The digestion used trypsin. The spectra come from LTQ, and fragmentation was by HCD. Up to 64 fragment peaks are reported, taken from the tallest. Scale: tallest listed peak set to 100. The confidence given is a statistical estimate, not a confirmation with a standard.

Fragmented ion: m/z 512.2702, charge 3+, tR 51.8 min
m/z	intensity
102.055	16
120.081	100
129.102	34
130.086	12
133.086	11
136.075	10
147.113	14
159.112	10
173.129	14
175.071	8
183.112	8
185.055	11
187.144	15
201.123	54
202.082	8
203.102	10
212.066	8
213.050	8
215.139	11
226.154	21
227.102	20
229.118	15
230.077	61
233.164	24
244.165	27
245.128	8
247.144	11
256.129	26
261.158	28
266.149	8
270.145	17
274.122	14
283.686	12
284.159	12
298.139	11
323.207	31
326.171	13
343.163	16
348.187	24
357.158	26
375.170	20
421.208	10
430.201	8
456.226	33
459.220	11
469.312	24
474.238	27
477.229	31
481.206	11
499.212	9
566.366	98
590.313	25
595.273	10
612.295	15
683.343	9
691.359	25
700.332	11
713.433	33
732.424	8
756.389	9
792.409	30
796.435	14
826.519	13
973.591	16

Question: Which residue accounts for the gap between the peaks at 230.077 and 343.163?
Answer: Spacing 113.086 -> leucine or isoleucine (L/I), residue mass 113.084.

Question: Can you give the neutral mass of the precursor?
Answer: Result 1533.789 Da; calc: (m/z − 1.00728) × 3.

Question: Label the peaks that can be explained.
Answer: 147.11 y1+ +K, 261.16 y2+ +N, 348.19 y3+ +S, 477.23 y4+ +E, 590.31 y5+ +I, 691.36 y6+ +T, 792.41 y7+ +T, 230.08 b2+ +DN, 343.16 b3+ +I, 129.10 y1-H2O+, 130.09 y1-NH3+, 459.22 y4-H2O+, 212.07 b2-H2O+, 213.05 b2-NH3+, 499.21 b5-H2O+, 612.30 b6-H2O+, 202.08 a2+, 102.06 imm E

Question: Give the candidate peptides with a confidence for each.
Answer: DNISSIITTIESNK
Confidence in the match: 99%